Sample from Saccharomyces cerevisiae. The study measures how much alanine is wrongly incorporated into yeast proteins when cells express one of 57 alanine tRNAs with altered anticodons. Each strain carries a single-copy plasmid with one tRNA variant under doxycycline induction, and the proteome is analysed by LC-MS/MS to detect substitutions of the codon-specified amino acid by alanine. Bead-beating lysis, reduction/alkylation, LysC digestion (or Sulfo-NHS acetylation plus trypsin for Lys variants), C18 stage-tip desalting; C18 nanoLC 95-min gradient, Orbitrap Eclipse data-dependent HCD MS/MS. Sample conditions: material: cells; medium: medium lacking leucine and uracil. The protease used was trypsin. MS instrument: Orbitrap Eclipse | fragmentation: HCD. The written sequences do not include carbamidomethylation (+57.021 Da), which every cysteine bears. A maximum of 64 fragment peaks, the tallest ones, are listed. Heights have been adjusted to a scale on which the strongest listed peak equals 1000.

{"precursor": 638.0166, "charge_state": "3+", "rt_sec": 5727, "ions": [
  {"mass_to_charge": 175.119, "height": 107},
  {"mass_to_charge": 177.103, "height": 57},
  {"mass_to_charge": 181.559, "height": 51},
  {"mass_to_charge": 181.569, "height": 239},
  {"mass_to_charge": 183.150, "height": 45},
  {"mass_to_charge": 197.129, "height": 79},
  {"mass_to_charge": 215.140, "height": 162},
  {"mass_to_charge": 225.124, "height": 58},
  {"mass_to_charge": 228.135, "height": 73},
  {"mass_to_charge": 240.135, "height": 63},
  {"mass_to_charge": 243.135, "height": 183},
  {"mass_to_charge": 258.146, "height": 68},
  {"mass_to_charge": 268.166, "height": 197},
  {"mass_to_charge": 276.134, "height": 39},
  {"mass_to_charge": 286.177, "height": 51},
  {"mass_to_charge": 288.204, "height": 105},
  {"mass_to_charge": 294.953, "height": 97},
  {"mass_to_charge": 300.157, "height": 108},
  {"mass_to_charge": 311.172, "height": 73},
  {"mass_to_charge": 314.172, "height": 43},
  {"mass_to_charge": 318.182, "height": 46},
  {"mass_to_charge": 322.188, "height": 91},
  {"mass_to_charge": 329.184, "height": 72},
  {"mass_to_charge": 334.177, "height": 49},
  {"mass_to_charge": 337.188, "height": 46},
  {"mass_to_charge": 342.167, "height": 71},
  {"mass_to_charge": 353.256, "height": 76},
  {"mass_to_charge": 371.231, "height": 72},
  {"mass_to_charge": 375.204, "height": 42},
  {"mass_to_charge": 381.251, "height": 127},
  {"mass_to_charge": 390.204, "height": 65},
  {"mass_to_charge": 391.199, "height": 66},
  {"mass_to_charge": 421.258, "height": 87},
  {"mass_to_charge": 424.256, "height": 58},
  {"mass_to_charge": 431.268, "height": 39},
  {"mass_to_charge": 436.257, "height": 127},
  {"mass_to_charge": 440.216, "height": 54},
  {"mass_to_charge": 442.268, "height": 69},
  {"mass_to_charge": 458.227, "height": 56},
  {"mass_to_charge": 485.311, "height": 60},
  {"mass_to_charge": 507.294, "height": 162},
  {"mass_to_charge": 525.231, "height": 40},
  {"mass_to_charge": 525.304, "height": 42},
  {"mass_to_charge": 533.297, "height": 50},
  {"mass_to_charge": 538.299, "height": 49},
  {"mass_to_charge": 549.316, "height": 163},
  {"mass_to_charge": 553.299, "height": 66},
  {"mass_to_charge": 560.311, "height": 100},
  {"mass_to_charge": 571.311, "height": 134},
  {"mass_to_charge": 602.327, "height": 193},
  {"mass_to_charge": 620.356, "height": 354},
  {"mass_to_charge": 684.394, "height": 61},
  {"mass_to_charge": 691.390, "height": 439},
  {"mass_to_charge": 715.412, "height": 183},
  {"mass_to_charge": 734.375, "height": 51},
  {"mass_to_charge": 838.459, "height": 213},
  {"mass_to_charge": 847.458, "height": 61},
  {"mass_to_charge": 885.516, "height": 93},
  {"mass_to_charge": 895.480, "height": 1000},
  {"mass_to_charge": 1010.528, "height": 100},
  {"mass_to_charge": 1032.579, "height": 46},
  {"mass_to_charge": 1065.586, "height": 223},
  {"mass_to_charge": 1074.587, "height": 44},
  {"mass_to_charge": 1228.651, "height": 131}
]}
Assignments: 175.119 [y1 +R], 322.188 [y2 +F], 421.258 [y3 +V], 549.316 [y4 +Q], 620.356 [y5 +A], 691.390 [y6 +A], 838.459 [y7 +F], 895.480 [y8 +G], 1065.586 [y9 +K(ac)], 533.297 [y9++], 1228.651 [y10 +Y], 538.299 [y14+++], 243.135 [b2 +IE], 300.157 [b3 +G], 571.311 [b6 +VTA], 684.394 [b7 +L], 847.458 [b8 +Y], 1074.587 [b10 +K(ac)G], 225.124 [b2-H2O], 553.299 [b6-H2O], 602.327 [b11-H2O++], 215.140 [a2], 228.135 [int K(ac)G], 240.135 [int GVT-H2O], 258.146 [int GVT], 268.166 [int TAL-H2O], 276.134 [int GFA], 286.177 [int TAL], 329.184 [int GVTA], 334.177 [int YK(ac)], 375.204 [int K(ac)GF], 391.199 [int YK(ac)G]
Peptide matches:
1. IEGVTALYK(ac)GFAAQVFR, 99%
Mods: acetylation on K9
Elemental formula: C90H138N22O24
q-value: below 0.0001
From protein: Mitochondrial oxaloacetate transport protein (OAC1, P32332)
Location: 278-294
Measured neutral mass: 1911.028 Da
Order taken from the database: I1-E2, V4-A6